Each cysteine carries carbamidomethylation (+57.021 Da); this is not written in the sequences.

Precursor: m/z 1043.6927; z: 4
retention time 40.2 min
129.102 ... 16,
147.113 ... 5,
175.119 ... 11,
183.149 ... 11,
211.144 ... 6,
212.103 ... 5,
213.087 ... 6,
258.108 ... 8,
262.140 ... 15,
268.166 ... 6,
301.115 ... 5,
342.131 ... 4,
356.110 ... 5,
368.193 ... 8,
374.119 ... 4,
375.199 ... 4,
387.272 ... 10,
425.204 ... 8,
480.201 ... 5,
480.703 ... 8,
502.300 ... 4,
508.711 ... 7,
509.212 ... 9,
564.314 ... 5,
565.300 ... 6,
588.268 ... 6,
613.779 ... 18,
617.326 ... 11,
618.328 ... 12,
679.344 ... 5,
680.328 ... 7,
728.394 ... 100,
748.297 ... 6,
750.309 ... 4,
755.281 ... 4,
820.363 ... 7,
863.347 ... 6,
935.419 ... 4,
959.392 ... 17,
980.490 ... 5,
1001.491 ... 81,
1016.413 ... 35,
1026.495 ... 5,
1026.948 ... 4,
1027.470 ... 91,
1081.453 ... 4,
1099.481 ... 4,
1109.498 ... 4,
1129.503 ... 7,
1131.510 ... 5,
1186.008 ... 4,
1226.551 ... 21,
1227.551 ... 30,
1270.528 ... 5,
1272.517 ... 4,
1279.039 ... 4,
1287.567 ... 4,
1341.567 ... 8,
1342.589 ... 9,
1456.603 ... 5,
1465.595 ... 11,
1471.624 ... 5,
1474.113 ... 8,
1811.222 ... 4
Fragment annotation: 129.10 y1-H2O, 147.11 y1, 258.11 b2, 262.14 y2, 268.17 internal-PLG, 301.12 internal-EGN, 342.13 internal-EDP, 356.11 internal-DEE-H2O, 368.19 b3-H2O, 374.12 internal-DEE, 425.20 y3, 480.20 y7^2, 508.71 y8^2, 509.21 y8^2 M+1, 564.31 b5-H2O, 565.30 b5-NH3, 588.27 y4, 613.78 y10^2, 679.34 b6-H2O, 680.33 b6-NH3, 748.30 y5, 820.36 b16-NH3^2, 959.39 y7, 1016.41 y8, 1099.48 b21-H2O^2, 1129.50 y9, 1226.55 y10, 1227.55 y10 M+1, 1341.57 y11
Rank 1: QEKPVN(deam)GEDKGDSGVDTQNSEGNADEEDPLGPNCYYDK
Confidence in the match: leaning
Also possible: -
Measured neutral mass: 4170.742 Da

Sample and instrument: Sample from Homo sapiens. Experimental condition: clinical group: histologically normal; time: adult; material: CD4+ T cells; extract: basic reversed-phase peptide fractionation; method: basic reversed-phase fractionation, LTQ Orbitrap Elite; fraction: 05. enzyme=trypsin. Fragmented using HCD.